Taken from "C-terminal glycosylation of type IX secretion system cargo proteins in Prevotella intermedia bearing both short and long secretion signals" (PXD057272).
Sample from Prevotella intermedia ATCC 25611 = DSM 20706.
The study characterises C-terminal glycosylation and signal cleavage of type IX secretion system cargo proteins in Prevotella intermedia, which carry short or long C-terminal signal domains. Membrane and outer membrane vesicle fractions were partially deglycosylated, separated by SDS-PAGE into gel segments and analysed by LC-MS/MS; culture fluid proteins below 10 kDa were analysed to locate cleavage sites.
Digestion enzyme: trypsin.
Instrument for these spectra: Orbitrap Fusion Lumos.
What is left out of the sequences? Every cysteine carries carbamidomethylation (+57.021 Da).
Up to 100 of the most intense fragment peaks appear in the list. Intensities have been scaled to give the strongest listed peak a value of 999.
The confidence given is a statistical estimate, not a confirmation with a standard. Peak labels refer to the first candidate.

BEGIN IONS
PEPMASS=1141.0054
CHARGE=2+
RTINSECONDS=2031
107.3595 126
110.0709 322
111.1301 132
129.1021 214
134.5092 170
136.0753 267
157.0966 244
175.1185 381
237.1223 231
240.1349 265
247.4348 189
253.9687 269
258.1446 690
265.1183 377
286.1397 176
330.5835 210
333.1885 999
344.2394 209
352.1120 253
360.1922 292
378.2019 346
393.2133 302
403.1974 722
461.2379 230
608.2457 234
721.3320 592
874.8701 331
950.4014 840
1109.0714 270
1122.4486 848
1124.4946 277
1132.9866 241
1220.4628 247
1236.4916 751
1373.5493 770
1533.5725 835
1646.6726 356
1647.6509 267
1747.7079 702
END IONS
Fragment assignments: 110.0709 imm(H) | 129.1021 a2 | 136.0753 imm(Y) | 157.0966 b2 | 175.1185 y1 | 237.1223 int TY-CO | 240.1349 b3-H2O | 258.1446 b3 | 265.1183 int TY | 333.1885 y3 | 360.1922 int TYI-H2O | 378.2019 int TYI | 403.1974 b4-H2O | 608.2457 y5 | 721.3320 y6 | 950.4014 y8 | 1122.4486 y10 | 1236.4916 y11 | 1373.5493 y12 | 1533.5725 y13 | 1646.6726 y14 | 1747.7079 y15
Putative peptide: GVTYITLCHNGDNDICDSAR - 0.99
Formula: C92H145N29O35S2; Calculated mass: 2279.9899 Da; Precursor mass error: +2.8 ppm; Backbone bonds with an ion: 13 of 19; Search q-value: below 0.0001; Neutral mass: 2279.996 Da